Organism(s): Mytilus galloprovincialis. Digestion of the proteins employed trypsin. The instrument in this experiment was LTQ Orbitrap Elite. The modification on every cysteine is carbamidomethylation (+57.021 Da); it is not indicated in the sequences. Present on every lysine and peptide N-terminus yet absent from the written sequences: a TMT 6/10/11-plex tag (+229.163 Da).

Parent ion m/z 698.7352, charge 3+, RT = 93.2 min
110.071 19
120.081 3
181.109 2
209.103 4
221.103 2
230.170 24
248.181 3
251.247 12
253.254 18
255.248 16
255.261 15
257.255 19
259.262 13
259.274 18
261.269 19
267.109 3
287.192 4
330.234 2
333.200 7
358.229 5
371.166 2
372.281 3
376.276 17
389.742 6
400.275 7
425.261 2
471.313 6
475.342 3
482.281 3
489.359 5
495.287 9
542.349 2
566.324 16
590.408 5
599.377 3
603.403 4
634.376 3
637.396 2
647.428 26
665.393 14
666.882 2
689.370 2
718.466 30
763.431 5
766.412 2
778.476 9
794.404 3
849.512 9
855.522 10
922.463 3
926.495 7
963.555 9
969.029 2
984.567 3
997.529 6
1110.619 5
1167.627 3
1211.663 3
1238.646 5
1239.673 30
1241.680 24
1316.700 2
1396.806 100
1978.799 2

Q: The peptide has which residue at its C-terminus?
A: Lysine, K.

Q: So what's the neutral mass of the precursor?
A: 2093.184 Da, which is the difference m/z − 1.00728 multiplied by 3.

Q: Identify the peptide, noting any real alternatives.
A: QHAVLANFEHAGTLK
Confidence: 0.99

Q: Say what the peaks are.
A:
imm(H) 110.071
imm(F) 120.081
int. HA-CO 181.109
int. HA 209.103
intact tag 230.170
int. EH 267.109
y_3-NH3(2+) 287.192
a_1 330.234
b_4(2+) 333.200
b_1 358.229
y_1 376.276
b_5(2+) 389.742
b_6(2+) 425.261
b_7(2+) 482.281
y_2 489.359
b_2 495.287
b_3 566.324
y_3 590.408
a_4 637.396
y_4 647.428
b_4 665.393
y_5 718.466
b_5 778.476
b_6 849.512
y_6 855.522
b_7 963.555
y_7 984.567
b_8 1110.619
b_9 1239.673
Likely interfering peptide: GLAYCGAVK [z=2] - b_2 400.275, b_3 471.313, y_2 475.342, y_4 603.403, b_4 634.376, y_5 763.431, b_5 794.404, b_7 922.463, y_6 926.495, y_7 997.529